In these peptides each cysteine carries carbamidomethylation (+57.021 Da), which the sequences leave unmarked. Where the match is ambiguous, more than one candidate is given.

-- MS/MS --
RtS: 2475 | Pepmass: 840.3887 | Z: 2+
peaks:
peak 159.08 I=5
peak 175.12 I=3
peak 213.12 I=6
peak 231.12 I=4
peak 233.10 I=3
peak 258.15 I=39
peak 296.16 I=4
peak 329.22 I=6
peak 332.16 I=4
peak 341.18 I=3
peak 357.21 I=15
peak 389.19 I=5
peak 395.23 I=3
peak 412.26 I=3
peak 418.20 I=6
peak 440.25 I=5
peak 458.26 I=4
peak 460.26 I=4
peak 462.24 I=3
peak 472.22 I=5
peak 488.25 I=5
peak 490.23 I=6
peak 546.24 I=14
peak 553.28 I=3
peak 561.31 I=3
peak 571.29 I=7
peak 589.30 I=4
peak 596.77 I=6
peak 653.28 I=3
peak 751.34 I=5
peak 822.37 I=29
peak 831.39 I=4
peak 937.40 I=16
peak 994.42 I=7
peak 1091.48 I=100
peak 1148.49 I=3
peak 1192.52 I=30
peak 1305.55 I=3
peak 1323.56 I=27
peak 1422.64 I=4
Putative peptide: TGVVMTPGN(deam)AFGEGGER (confidence 99%)
Precursor error: +0.5 ppm | Explained intensity: 87% | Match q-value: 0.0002 | Protein match: Aspartate aminotransferase (aspC, Q55679) | Species: Synechocystis sp. | Observed mass: 1678.763 Da | Residues whose order the peaks leave open: T1-G2, F11-E13, G14-E16
What each peak is: 159.08: b2, 175.12: y1, 231.12: int(VM), 233.10: int(MT), 258.15: b3, 329.22: a4, 332.16: int(VMT), 357.21: b4, 418.20: y4, 460.26: a5, 488.25: b5, 546.24: y11²⁺, 561.31: a6, 571.29: b6-H2O, 589.30: b6, 596.77: y12²⁺, 653.28: y13-H2O²⁺, 751.34: y7, 822.37: y8, 831.39: precursor-H2O²⁺, 937.40: y9, 994.42: y10, 1091.48: y11, 1192.52: y12, 1305.55: y13-H2O, 1323.56: y13, 1422.64: y14

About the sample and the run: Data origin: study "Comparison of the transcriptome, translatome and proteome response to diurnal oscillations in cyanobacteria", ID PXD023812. The sample is from Synechocystis sp. PCC 6803 substr. GT-I. Sample details: strain: PCC 6803 substrain GT-I; material: cells; medium: BG-11; setting: turbidostat photobioreactor, artificial day-night light regime, 7% CO2. The digest was prepared with trypsin. Instrument used: Q Exactive HF. Fragmentation used: HCD.